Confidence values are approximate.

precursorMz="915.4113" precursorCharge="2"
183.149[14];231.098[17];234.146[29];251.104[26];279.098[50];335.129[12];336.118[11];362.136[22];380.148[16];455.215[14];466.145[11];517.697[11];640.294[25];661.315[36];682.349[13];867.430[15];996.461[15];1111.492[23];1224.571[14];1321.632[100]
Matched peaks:
* 234.146 = y2
* 640.294 = y5
* 867.430 = y7
* 996.461 = y8
* 1111.492 = y9
* 1224.571 = y10
* 1321.632 = y11
* 661.315 = y11++
* 279.098 = b2
* 380.148 = b3
* 362.136 = b3-H2O
* 251.104 = a2
* 231.098 = internal-TE
* 455.215 = internal-EPLD
Candidate: YDTEPLDENLNYESK (prob. 0.99)
Formula: C79H116N18O32
Monoisotopic mass: 1828.8003 Da
Precursor mass error: +4.2 ppm
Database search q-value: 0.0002
Order not shown by the fragments: Y1-D2, N9-L10, N11-E13, S14-K15

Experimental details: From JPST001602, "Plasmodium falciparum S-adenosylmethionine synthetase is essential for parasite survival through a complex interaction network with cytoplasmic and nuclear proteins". The sample: organism: Plasmodium falciparum; strain: NF54; extract: streptavidin pull-down of biotinylated proteins; method: nanoLC-MS/MS Orbitrap Exploris 480 DDA positive mode. The digest was prepared with trypsin. Note that fragmentation was by HCD.